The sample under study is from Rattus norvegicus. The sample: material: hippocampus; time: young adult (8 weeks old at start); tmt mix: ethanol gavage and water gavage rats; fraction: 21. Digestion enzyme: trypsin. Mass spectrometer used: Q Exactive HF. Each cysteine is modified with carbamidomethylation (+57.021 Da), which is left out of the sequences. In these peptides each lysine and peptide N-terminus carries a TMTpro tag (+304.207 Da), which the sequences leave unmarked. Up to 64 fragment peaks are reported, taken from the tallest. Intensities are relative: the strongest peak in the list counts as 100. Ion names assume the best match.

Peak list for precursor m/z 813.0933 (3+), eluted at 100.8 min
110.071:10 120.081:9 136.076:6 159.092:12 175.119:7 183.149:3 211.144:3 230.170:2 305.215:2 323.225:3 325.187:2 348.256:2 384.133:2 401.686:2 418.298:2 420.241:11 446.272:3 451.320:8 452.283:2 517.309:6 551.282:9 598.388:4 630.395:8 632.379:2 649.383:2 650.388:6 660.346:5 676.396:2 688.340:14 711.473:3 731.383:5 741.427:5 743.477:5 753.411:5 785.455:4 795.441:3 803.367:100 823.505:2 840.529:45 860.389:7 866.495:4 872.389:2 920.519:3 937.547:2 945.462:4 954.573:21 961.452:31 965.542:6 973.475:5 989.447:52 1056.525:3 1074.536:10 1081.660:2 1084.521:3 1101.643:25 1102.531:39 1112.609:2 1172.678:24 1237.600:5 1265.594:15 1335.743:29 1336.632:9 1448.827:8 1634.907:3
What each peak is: y1 = 175.119, y4 = 446.272, y5 = 517.309, y6 = 630.395, y7 = 743.477, y8 = 840.529, y9 = 954.573, y10 = 1101.643, y11 = 1172.678, y12 = 1335.743, y13 = 1448.827, y14 = 1634.907, b1 = 420.241, b2 = 551.282, b3 = 688.340, b4 = 803.367, b5 = 989.447, b6 = 1102.531, b7 = 1265.594, b8 = 1336.632, y8-NH3 = 823.505, y9-NH3 = 937.547, b6-H2O = 1084.521, a3 = 660.346, a5 = 961.452, a6 = 1074.536, a7 = 1237.600, internal PL-CO = 183.149, internal PL = 211.144, internal NPL = 325.187, internal MHD = 384.133, Imm-H = 110.071, Imm-F = 120.081, Imm-Y = 136.076, Imm-W = 159.092, intact tag = 305.215
Shortlist:
  DMHDWLYAFNPLLAGTIR - firm
PTMs: only the fixed ones | Molecular formula: C107[13C]7H170N26[15N]2O29S | Share of listed intensity explained: 84% | Source protein: Kinesin-like protein KIF1A (Kif1a, F1M4A4) | Position in protein: 1677-1694 | Organism: Rattus norvegicus